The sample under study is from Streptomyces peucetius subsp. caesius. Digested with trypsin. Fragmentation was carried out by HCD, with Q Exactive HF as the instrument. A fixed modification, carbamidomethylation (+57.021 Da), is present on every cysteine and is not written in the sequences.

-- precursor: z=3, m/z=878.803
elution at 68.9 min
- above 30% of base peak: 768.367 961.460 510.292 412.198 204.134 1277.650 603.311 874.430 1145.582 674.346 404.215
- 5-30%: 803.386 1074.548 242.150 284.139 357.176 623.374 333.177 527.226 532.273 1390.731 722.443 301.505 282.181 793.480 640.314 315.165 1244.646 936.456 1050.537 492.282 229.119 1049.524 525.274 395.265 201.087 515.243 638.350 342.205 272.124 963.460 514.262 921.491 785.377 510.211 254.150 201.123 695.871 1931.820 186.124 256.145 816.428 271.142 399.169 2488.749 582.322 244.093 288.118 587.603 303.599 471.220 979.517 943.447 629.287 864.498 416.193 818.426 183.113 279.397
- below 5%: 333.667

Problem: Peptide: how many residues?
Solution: 25 residues in total.

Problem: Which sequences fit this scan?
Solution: LQDPWQPALLDLVALSAEAAQAEGK
Probability: 0.99

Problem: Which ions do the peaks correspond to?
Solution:
204.134,y2 +GK
333.177,y3 +E
404.215,y4 +A
532.273,y5 +Q
603.311,y6 +A
674.346,y7 +A
803.386,y8 +E
874.430,y9 +A
961.460,y10 +S
1074.548,y11 +L
1145.582,y12 +A
1244.646,y13 +V
242.150,b2 +LQ
357.176,b3 +D
640.314,b5 +PW
768.367,b6 +Q
936.456,b8 +PA
1277.650,b11 +LLD
1390.731,b12 +L
186.124,y2-H2O
315.165,y3-H2O
514.262,y5-H2O
515.243,y5-NH3
785.377,y8-H2O
943.447,y10-H2O
183.113,internal LS-H2O
201.087,internal AE
201.123,internal LS
229.119,internal LD
244.093,internal QD
256.145,internal PW-CO
271.142,internal AAQ
272.124,internal AEA
282.181,internal PAL
284.139,internal PW
288.118,internal SAE
342.205,internal LLD
395.265,internal PALL
399.169,internal DPW
412.198,internal PWQ
510.292,internal PALLD
527.226,internal QDPW
623.374,internal PALLDL

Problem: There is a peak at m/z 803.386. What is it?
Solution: m/z 803.386 is assigned as y8, that is, the last 8 residues (EAAQAEGK), charge 1+.